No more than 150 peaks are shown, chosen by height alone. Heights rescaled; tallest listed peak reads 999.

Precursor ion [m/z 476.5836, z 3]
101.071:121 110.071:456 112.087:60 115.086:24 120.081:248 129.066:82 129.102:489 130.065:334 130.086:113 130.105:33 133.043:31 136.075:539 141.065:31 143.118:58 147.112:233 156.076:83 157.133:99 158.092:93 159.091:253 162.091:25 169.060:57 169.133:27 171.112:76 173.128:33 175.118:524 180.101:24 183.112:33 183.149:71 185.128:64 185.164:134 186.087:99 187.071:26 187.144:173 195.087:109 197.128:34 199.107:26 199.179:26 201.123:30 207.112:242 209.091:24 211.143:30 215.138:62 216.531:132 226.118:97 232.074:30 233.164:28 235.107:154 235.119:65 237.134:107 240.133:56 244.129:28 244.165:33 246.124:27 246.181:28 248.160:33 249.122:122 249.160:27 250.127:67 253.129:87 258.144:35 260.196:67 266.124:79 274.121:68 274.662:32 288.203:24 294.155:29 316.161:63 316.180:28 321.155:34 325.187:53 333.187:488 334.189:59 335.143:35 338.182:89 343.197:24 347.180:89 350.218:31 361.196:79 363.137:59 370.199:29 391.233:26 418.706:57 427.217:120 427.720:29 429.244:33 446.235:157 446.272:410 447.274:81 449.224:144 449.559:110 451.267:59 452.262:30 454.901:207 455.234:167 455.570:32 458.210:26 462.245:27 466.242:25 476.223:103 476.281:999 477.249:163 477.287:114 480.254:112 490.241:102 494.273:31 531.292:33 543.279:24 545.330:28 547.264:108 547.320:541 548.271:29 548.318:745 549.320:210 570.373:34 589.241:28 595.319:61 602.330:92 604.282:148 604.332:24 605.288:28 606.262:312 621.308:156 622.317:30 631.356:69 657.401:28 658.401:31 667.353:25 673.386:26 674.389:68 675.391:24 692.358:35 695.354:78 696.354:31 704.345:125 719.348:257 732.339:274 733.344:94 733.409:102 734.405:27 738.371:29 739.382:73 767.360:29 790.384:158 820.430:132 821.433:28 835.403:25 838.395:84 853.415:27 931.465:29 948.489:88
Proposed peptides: {"DKVHQSWTLGTR": "99%"}
Modifications: none | Calculated monoisotopic mass: 1426.7317 Da | Error: -1.9 ppm | Share of listed intensity explained: 26% | Bonds covered: 9 of 11 | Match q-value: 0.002
Annotation: 175.118 = y1 | 333.187 = y3 | 446.272 = y4 | 547.320 = y5 | 733.409 = y6 | 820.430 = y7 | 948.489 = y8 | 543.279 = y9++ | 244.129 = b2 | 343.197 = b3 | 480.254 = b4 | 695.354 = b6 | 158.092 = y1-NH3 | 316.161 = y3-NH3 | 429.244 = y4-NH3 | 931.465 = y8-NH3 | 466.242 = y8-NH3++ | 226.118 = b2-H2O | 325.187 = b3-H2O | 462.245 = b4-H2O | 452.262 = a4 | 667.353 = a6 | 101.071 = Imm-Q | 110.071 = Imm-H | 112.087 = Imm-R-NH3 | 159.091 = Imm-W | 334.189 = y3 13C | 447.274 = y4 13C | 696.354 = b6 13C | 821.433 = y7 13C

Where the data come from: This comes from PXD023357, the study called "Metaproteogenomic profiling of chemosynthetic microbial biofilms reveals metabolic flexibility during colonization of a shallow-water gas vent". Proteolytic enzyme: trypsin.